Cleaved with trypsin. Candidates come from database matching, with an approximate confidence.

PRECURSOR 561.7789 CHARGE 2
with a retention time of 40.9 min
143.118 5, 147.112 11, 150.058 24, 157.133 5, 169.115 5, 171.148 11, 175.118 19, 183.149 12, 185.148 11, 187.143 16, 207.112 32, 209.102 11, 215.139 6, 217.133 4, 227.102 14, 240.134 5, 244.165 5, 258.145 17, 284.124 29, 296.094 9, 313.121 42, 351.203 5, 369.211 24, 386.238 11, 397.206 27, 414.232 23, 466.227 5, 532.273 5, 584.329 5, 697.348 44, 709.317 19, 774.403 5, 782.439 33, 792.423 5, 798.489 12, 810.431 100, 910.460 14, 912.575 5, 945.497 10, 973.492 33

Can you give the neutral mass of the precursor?
The expression (m/z − 1.00728) × 2 evaluates to 1121.543 Da.

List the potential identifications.
KEGVPEGLYM - 99%

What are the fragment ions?
b8 (810.431), b7 (697.348), y2 (313.121), a8 (782.439), b9 (973.492), internal-PEG (284.124), b4-NH3 (397.206), y1 (150.058), b4 (414.232), y6 (709.317), b2 (258.145), internal-PE (227.102), a4 (386.238), a9 (945.497), b8-H2O (792.423), b2-H2O (240.134)

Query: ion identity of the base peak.
The peak at m/z 810.431 belongs to b8, i.e. the first 8 residues (KEGVPEGL), charge 1+.

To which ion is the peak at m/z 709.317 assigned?
m/z 709.317 is y6: the last 6 residues (PEGLYM), charge 1+.

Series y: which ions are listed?
y1, y2 and y6.